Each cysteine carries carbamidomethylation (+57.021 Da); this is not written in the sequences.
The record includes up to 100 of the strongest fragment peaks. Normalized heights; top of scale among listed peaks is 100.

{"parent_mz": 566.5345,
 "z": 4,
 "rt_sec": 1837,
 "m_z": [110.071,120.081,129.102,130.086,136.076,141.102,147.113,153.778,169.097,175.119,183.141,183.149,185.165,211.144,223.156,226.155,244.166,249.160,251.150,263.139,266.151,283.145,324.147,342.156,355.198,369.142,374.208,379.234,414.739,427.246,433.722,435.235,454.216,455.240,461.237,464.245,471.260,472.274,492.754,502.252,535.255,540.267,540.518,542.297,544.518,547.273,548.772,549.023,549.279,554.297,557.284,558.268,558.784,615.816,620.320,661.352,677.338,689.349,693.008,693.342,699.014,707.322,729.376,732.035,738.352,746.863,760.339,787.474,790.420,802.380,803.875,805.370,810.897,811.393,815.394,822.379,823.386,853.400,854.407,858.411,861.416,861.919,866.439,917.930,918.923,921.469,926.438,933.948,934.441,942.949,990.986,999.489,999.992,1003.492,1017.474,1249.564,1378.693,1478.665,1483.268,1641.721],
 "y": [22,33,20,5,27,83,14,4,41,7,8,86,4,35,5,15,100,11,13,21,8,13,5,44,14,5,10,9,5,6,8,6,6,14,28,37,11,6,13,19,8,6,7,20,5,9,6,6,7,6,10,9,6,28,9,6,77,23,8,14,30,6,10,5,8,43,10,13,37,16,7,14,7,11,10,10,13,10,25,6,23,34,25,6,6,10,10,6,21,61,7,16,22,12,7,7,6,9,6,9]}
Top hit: APPIYTQDFNLHHQEVEPK (99%)
Mods: none | Formula: C103H151N27O31 | Calculated monoisotopic mass: 2262.1069 Da | Precursor error: +0.9 ppm | Intensity explained: 61% | Cleavages seen: 15 of 18 | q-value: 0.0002 | Order not shown by the fragments: N10-L11, Q14-E15, V16-E17
Identified fragments:
  147.113 y1
  244.166 y2
  472.274 y4
  729.376 y6
  866.439 y7
  433.722 y7^2
  1003.492 y8
  502.252 y8^2
  615.816 y10^2
  689.349 y11^2
  746.863 y12^2
  810.897 y13^2
  861.416 y14^2
  942.949 y15^2
  999.489 y16^2
  699.014 y17^3
  548.772 y18^4
  169.097 b2
  266.151 b3
  379.234 b4
  542.297 b5
  129.102 y1-18
  130.086 y1-17
  226.155 y2-18
  355.198 y3-18
  738.352 y12-17^2
  802.380 y13-17^2
  933.948 y15-18^2
  934.441 y15-17^2
  823.386 b14-17^2
  141.102 a2
  183.149 int PI-28
  211.144 int PI
  223.156 int LH-28
  251.150 int LH
  374.208 int PIY
  471.260 int PPIY
  110.071 imm. H
  120.081 imm. F
  136.076 imm. Y
  549.023 y18^4 13C
  549.279 y18^4 13C2
  811.393 y13^2 13C
  861.919 y14^2 13C
  999.992 y16^2 13C

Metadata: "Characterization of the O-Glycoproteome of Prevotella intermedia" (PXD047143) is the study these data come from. Derived from Prevotella intermedia ATCC 25611 = DSM 20706. Recorded for this sample: strain: ATCC 25611. Protein cleavage by trypsin. Instrument for these spectra: Orbitrap Fusion Lumos.